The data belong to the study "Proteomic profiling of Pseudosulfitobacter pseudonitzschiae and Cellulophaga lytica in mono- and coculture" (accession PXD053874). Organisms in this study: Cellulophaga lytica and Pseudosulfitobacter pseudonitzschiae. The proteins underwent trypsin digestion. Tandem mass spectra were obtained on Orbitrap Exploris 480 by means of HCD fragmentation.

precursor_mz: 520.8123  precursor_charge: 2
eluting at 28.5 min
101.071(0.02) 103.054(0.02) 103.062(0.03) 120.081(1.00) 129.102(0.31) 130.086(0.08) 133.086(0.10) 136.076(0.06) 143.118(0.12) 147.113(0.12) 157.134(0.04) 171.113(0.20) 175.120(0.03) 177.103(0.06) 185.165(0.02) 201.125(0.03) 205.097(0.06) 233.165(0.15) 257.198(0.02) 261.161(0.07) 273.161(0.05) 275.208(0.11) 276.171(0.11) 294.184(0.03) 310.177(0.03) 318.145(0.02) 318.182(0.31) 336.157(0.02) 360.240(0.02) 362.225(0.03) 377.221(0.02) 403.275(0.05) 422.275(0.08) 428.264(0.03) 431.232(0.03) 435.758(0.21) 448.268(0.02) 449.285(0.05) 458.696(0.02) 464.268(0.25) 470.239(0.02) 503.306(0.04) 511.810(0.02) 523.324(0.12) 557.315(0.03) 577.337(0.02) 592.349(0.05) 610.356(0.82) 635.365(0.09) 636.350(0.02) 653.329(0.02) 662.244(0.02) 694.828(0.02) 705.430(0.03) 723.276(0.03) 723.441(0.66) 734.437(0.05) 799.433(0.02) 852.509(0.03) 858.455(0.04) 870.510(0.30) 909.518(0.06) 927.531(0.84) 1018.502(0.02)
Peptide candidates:
* LGFLSTFKK (confident, 99%)
Matched intensity: 85% | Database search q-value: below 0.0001 | Protein: NAD kinase (nadK, F0RD64) | Taxon: Cellulophaga lytica | Neutral mass: 1039.610 Da | Residues whose order the peaks leave open: none
Interpreted peaks: 120.081 F immonium | 129.102 y(1)-H2O | 130.086 y(1)-NH3 | 143.118 a(2) | 147.113 y(1) | 171.113 b(2) | 177.103 internal GF-CO | 201.125 internal LS | 205.097 internal GF | 233.165 internal FL-CO | 257.198 y(2)-H2O | 261.161 internal FL | 275.208 y(2) | 276.171 internal FK | 318.145 internal STF-H2O | 318.182 b(3) | 336.157 internal STF | 362.225 y(6)^2+ | 377.221 internal TFK | 422.275 y(3) | 435.758 y(7)^2+ | 464.268 y(8)^2+ | 511.810 precursor-H2O^2+ | 523.324 y(4) | 592.349 y(5)-H2O | 610.356 y(5) | 705.430 y(6)-H2O | 723.441 y(6) | 870.510 y(7) | 909.518 y(8)-H2O | 927.531 y(8)